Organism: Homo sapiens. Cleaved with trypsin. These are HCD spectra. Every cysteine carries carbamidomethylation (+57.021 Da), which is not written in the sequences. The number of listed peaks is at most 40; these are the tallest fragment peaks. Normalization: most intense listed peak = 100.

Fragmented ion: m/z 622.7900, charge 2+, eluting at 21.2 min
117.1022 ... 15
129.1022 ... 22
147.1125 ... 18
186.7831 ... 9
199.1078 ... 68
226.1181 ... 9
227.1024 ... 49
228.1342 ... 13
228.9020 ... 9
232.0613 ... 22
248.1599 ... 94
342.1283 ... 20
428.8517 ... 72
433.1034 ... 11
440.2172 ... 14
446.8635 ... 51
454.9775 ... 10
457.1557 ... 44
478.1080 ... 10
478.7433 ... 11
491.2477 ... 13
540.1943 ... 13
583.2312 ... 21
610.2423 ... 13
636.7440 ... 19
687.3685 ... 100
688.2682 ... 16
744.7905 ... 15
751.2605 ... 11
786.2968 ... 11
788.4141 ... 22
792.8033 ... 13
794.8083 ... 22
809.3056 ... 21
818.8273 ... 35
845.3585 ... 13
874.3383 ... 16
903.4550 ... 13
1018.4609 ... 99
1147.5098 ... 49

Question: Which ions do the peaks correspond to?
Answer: [(147.11, "y1 +K"), (248.16, "y2 +T"), (491.25, "y4 +QD"), (687.37, "y6 +PV"), (788.41, "y7 +T"), (1018.46, "y9 +DD"), (1147.51, "y10 +E"), (227.10, "b2 +PE"), (342.13, "b3 +D"), (457.16, "b4 +D"), (129.10, "y1-H2O"), (540.19, "b5-H2O"), (199.11, "a2"), (228.13, "VQ internal")]

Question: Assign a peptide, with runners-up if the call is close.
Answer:
- PEDDTPVQDTK, probability 90%

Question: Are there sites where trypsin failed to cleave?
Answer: No, none.

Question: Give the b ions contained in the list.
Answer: b2, b3 and b4.

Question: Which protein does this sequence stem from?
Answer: CapZ-interacting protein (RCSD1, Q6JBY9), residues 405 to 415.

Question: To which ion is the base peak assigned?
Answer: For m/z 687.3685, the assignment is y6: the last 6 residues (PVQDTK), charge 1+.